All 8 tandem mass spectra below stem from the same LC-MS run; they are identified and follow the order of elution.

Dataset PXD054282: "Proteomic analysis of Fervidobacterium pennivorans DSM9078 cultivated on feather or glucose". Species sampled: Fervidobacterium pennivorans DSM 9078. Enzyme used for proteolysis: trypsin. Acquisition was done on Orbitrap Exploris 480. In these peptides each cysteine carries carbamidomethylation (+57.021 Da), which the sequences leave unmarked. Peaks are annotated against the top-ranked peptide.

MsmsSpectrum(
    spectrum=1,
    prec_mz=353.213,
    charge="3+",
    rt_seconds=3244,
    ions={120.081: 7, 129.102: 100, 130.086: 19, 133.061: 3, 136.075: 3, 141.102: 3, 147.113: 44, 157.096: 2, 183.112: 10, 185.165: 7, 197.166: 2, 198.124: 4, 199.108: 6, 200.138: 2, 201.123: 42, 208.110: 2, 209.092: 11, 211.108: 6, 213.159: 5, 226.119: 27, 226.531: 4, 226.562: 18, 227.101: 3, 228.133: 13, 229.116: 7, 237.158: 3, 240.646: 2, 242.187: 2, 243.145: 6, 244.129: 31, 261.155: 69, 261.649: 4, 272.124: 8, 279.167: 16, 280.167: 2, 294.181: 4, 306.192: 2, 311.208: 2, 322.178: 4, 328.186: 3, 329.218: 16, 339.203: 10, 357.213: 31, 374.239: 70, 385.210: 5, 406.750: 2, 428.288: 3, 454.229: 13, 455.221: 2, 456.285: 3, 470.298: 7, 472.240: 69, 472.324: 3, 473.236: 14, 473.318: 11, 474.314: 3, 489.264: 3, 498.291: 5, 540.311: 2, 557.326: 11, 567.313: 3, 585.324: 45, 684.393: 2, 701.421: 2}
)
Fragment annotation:
m/z 147.113: y1 +K
m/z 261.155: y2 +N
m/z 374.239: y3 +L
m/z 237.158: y4^2+ +V
m/z 701.421: y6 +DI
m/z 229.116: b2 +DL
m/z 357.213: b3 +K
m/z 472.240: b4 +D
m/z 585.324: b5 +I
m/z 684.393: b6 +V
m/z 129.102: y1-18
m/z 130.086: y1-17
m/z 243.145: y2-18
m/z 244.129: y2-17
m/z 456.285: y4-17
m/z 406.750: y7-17^2+
m/z 211.108: b2-18
m/z 339.203: b3-18
m/z 454.229: b4-18
m/z 567.313: b5-18
m/z 201.123: a2
m/z 329.218: a3
m/z 557.326: a5
m/z 185.165: int(IV-28)
m/z 200.138: int(LN-28)
m/z 213.159: int(IV)
m/z 228.133: int(LN)
m/z 242.187: int(LK)
m/z 328.186: int(DIV)
m/z 470.298: int(LKDI)
Candidates, best first: {"DLKDIVLNK": 0.99}
Modifications: none; Backbone bonds with an ion: 7 of 8; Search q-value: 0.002; Order not shown by the fragments: D1-L2

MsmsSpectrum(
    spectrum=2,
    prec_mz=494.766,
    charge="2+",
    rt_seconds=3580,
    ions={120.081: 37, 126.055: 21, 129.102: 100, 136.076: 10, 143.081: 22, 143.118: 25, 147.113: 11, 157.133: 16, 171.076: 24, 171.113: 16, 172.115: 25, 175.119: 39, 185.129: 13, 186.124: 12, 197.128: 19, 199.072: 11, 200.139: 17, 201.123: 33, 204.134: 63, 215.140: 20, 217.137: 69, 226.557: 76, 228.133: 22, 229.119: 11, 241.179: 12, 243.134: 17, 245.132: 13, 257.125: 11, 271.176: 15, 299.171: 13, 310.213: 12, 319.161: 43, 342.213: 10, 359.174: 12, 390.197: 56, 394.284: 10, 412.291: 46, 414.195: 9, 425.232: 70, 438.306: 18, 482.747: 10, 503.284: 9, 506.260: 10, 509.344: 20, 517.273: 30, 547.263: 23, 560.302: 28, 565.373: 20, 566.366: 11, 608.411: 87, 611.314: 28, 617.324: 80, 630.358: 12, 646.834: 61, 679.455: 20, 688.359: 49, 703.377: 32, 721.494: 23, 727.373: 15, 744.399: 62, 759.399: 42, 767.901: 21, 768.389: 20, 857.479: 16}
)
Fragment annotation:
m/z 175.119: y1 +R
m/z 517.273: y4 +LND
m/z 630.358: y5 +I
m/z 744.399: y6 +N
m/z 857.479: y7 +L
m/z 245.132: b2 +ML
m/z 359.174: b3 +N
m/z 727.373: y6-17
m/z 217.137: a2
Candidates, best first: {"MLNILNDR": 0.90}
Modifications: none; Backbone bonds with an ion: 5 of 7; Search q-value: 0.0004; Order not shown by the fragments: L5-D7
Further peaks fit a co-eluting peptide: AVKIPVIAAGGIADGK (3+), giving y1 147.113, b2 171.113, y2 204.134, y3 319.161, y4 390.197, b4 412.291, y5 503.284, b5 509.344, y6 560.302, b6 608.411, y7 617.324, y8 688.359, b7 721.494, y9 759.399

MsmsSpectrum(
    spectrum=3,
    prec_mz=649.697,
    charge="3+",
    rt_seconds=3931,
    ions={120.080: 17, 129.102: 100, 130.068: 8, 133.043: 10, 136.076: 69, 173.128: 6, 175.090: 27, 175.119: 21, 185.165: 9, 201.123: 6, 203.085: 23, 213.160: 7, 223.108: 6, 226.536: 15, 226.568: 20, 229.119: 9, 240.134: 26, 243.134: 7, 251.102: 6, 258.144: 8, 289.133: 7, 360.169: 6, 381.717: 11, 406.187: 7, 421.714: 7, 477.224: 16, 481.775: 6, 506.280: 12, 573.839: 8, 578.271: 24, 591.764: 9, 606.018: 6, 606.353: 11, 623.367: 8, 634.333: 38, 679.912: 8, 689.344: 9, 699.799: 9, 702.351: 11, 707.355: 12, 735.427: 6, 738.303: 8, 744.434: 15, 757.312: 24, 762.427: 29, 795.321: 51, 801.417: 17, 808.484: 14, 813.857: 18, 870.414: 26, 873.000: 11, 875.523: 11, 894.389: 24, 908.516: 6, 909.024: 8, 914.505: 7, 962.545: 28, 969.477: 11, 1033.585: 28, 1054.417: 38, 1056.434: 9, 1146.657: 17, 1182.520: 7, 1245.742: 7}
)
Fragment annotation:
m/z 175.119: y1 +R
m/z 506.280: y4 +TVM
m/z 634.333: y5 +Q
m/z 762.427: y6 +K
m/z 381.717: y6^2+
m/z 875.523: y7 +L
m/z 962.545: y8 +S
m/z 481.775: y8^2+
m/z 1033.585: y9 +A
m/z 1146.657: y10 +L
m/z 573.839: y10^2+
m/z 1245.742: y11 +V
m/z 623.367: y11^2+
m/z 679.912: y12^2+ +L
m/z 744.434: y13^2+ +E
m/z 808.484: y14^2+ +K
m/z 873.000: y15^2+ +E
m/z 908.516: y16^2+ +A
m/z 606.018: y16^3+
m/z 203.085: b2 +MA
m/z 702.351: b6
m/z 801.417: b7 +V
m/z 914.505: b8 +L
m/z 289.133: y2-17
m/z 735.427: y13-18^2+
m/z 175.090: a2
m/z 606.353: y16^3+ iso1
m/z 909.024: y16^2+ iso1
Candidates, best first: {"MAEKELVLASLKQTVMR": 0.99}
Modifications: none; Backbone bonds with an ion: 14 of 16; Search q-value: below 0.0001; Order not shown by the fragments: T14-M16

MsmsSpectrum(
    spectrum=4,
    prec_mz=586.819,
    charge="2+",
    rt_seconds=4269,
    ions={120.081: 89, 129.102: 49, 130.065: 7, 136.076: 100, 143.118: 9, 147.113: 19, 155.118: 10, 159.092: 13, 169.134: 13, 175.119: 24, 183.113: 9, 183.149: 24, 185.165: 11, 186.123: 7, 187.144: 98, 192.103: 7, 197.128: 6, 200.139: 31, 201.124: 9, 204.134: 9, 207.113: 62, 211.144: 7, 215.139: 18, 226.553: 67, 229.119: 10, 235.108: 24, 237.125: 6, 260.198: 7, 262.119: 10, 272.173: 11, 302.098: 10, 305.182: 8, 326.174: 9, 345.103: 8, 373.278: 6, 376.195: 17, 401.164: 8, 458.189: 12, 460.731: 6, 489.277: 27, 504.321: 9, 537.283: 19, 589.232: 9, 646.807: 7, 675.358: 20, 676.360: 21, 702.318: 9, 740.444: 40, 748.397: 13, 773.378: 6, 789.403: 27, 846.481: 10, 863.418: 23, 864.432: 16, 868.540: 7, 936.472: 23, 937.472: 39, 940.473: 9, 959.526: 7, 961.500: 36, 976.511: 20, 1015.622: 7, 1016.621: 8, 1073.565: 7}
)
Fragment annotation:
m/z 147.113: y1 +K
m/z 204.134: y2 +G
m/z 305.182: y3 +T
m/z 748.397: y7
m/z 863.418: y8 +D
m/z 976.511: y9 +L
m/z 1073.565: y10 +P
m/z 537.283: y10^2+
m/z 197.128: b2 +VP
m/z 129.102: y1-18
m/z 186.123: y2-18
m/z 169.134: a2
m/z 159.092: imm(W)
Candidates, best first: {"VPLDSGWLTGK": 0.90}
Modifications: none; Backbone bonds with an ion: 7 of 10; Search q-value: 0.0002; Order not shown by the fragments: S5-L8
Further peaks fit a co-eluting peptide: AYFNWINSR (2+), giving y1 175.119, b2 235.108, y3 376.195, y4 489.277, y5 675.358, y6 789.403, y7 936.472

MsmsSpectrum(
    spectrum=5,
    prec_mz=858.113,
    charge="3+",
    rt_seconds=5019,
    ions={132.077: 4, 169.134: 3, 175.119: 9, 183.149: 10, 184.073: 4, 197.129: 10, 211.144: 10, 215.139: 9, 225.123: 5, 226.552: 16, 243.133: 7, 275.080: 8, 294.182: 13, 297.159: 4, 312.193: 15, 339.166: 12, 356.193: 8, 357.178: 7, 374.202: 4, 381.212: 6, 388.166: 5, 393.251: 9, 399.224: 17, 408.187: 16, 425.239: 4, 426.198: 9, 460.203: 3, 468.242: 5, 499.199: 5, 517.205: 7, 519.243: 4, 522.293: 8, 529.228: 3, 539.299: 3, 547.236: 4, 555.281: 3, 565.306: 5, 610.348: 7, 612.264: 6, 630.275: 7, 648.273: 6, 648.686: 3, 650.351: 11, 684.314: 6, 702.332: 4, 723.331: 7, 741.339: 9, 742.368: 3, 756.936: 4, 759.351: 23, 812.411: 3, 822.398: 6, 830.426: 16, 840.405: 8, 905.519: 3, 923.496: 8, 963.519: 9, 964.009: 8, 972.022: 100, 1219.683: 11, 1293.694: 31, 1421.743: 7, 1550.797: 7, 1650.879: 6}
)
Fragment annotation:
m/z 175.119: y1 +R
m/z 565.306: y4 +FKD
m/z 905.519: y7 +NLI
m/z 1293.694: y10 +PQY
m/z 1421.743: y11 +Q
m/z 1550.797: y12 +E
m/z 923.496: y15^2+ +PVV
m/z 972.022: y16^2+ +P
m/z 243.133: b2 +EL
m/z 357.178: b3 +N
m/z 517.205: b4 +C
m/z 963.519: y16-17^2+
m/z 225.123: b2-18
m/z 339.166: b3-18
m/z 499.199: b4-18
m/z 215.139: a2
m/z 294.182: int(PPV)
m/z 388.166: int(LNC)
m/z 393.251: int(PPVV)
m/z 425.239: int(PVVE)
m/z 522.293: int(PPVVE)
m/z 650.351: int(PPVVEQ)
Candidates, best first: {"ELNCIPPVVEQPQYNLIFKDR": 0.99}
Modifications: only the fixed ones; Backbone bonds with an ion: 11 of 20; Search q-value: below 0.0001; Order not shown by the fragments: E1-L2, P7-V9, P12-Y14, N15-I17, F18-D20

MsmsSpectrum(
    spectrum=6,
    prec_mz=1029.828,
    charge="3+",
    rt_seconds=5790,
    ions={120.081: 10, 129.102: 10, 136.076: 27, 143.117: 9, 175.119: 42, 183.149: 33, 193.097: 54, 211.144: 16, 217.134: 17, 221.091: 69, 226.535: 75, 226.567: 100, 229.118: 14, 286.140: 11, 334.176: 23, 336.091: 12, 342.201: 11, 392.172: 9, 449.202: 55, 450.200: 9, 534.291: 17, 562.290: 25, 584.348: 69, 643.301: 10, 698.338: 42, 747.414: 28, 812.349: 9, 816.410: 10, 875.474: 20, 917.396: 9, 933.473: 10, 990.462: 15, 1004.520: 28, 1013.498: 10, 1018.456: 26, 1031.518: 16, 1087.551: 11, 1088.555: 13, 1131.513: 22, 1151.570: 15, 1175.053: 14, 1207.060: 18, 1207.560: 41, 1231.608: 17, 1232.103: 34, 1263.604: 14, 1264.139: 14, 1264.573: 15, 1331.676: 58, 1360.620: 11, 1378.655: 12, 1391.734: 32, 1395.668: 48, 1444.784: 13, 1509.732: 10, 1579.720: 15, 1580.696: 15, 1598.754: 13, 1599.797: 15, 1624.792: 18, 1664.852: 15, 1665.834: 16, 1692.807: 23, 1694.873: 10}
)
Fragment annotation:
m/z 175.119: y1 +R
m/z 584.348: y5
m/z 747.414: y6 +Y
m/z 875.474: y7 +Q
m/z 1004.520: y8 +E
m/z 1151.570: y9 +M[Oxidation]
m/z 1395.668: y11 +PF
m/z 698.338: y11^2+
m/z 1207.060: y20^2+
m/z 1263.604: y21^2+ +I
m/z 221.091: b2 +GY
m/z 334.176: b3 +L
m/z 449.202: b4 +D
m/z 562.290: b5 +I
m/z 1579.720: b14
m/z 1692.807: b15 +L
m/z 1087.551: y9-64
m/z 1331.676: y11-64
m/z 1378.655: y11-17
m/z 1664.852: y14-64
m/z 1175.053: y20-64^2+
m/z 193.097: a2
m/z 534.291: a5
m/z 183.149: int(LP-28)
m/z 211.144: int(LP)
m/z 229.118: int(LD)
m/z 342.201: int(LDI)
m/z 120.081: imm(F)
m/z 136.076: imm(Y)
m/z 1088.555: y9-64 iso1
m/z 1207.560: y20^2+ iso1
Candidates, best first: {"GYLDIITCNATHGYLPFM[Oxidation]EQYPQAIR": 0.99}
Modifications: oxidation on M18; Backbone bonds with an ion: 13 of 25; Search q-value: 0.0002; Order not shown by the fragments: G1-Y2, T7-Y14, P16-F17, P22-I25

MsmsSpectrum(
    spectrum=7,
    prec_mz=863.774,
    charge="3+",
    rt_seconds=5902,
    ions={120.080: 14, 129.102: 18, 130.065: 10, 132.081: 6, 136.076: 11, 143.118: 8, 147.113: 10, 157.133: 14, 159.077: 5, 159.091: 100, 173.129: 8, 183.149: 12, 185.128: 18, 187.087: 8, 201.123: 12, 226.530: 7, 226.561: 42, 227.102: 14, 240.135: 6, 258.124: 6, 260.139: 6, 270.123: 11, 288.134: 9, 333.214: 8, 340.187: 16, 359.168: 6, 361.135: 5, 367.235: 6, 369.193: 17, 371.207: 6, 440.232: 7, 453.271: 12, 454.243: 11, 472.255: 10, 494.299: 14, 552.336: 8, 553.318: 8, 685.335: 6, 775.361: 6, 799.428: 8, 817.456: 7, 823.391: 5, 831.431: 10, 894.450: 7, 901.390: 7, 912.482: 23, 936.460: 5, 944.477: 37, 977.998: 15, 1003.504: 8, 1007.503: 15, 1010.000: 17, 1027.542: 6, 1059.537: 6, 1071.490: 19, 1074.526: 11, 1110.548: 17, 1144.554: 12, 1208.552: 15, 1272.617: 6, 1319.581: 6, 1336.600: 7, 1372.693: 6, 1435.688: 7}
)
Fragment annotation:
m/z 147.113: y1 +K
m/z 333.214: y3 +SV
m/z 901.390: y7
m/z 1071.490: y9 +GI
m/z 1208.552: y10 +H
m/z 1336.600: y11 +Q
m/z 1435.688: y12 +V
m/z 831.431: y14^2+ +LL
m/z 944.477: y16^2+ +PE
m/z 1010.000: y17^2+ +M
m/z 1059.537: y18^2+ +V
m/z 185.128: b2 +LA
m/z 371.207: b3 +W
m/z 472.255: b4 +T
m/z 799.428: b7 +VMP
m/z 129.102: y1-18
m/z 1007.503: y9-64
m/z 1144.554: y10-64
m/z 1272.617: y11-64
m/z 1319.581: y11-17
m/z 912.482: y16-64^2+
m/z 977.998: y17-64^2+
m/z 454.243: b4-18
m/z 553.318: b5-18
m/z 157.133: a2
m/z 173.129: int(TV-28)
m/z 201.123: int(TV)
m/z 227.102: int(PE)
m/z 258.124: int(AW)
m/z 260.139: int(WT-28)
m/z 270.123: int(WT-18)
m/z 288.134: int(WT)
m/z 340.187: int(PEL)
m/z 359.168: int(AWT)
m/z 453.271: int(PELL)
m/z 552.336: int(PELLV)
m/z 120.080: imm(F)
m/z 159.091: imm(W)
Candidates, best first: {"LAWTVMPELLVQHGINCM[Oxidation]FSVK": 0.99}
Modifications: oxidation on M18; Backbone bonds with an ion: 14 of 21; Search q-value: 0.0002; Order not shown by the fragments: L1-A2, G14-I15, N16-F19, S20-V21

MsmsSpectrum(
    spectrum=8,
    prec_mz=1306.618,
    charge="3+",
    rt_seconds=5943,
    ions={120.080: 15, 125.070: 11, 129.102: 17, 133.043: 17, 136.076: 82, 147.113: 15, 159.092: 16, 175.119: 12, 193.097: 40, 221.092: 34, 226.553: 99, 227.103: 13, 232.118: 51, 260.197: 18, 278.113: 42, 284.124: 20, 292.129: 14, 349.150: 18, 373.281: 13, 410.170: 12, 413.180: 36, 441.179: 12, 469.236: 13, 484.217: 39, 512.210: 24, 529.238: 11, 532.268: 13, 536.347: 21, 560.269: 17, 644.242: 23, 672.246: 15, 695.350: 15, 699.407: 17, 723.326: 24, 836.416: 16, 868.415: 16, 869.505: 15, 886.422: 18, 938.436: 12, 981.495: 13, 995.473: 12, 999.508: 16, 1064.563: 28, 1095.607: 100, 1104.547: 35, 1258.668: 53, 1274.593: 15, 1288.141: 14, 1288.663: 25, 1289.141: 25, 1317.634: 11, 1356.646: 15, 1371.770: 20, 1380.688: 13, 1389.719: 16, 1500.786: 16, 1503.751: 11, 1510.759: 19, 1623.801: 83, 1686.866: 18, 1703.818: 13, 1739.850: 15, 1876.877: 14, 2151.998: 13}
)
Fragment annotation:
m/z 147.113: y1 +K
m/z 260.197: y2 +L
m/z 373.281: y3 +L
m/z 536.347: y4 +Y
m/z 699.407: y5 +Y
m/z 869.505: y7 +GL
m/z 1095.607: y9 +PE
m/z 1258.668: y10 +Y
m/z 1371.770: y11 +I
m/z 1500.786: y12 +E
m/z 1686.866: y13 +W
m/z 1288.141: y22^2+
m/z 1510.759: y27^2+
m/z 1623.801: y29^2+ +PE
m/z 1703.818: y30^2+ +C
m/z 221.092: b2 +GY
m/z 278.113: b3 +G
m/z 441.179: b4 +Y
m/z 512.210: b5 +A
m/z 672.246: b6 +C
m/z 129.102: y1-18
m/z 193.097: a2
m/z 413.180: a4
m/z 484.217: a5
m/z 227.103: int(PE)
m/z 284.124: int(PEG)
m/z 292.129: int(GYA)
m/z 560.269: int(PEGLY)
m/z 120.080: imm(F)
m/z 133.043: imm(C(cam))
m/z 136.076: imm(Y)
m/z 159.092: imm(W)
Candidates, best first: {"GYGYACPEGGFALSGRPASEFGWEIYPEGLYYLLK": 0.99}
Modifications: only the fixed ones; Backbone bonds with an ion: 18 of 34; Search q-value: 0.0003; Order not shown by the fragments: G1-Y2, P7-E8, G9-L13, S14-G22, P27-E28, G29-L30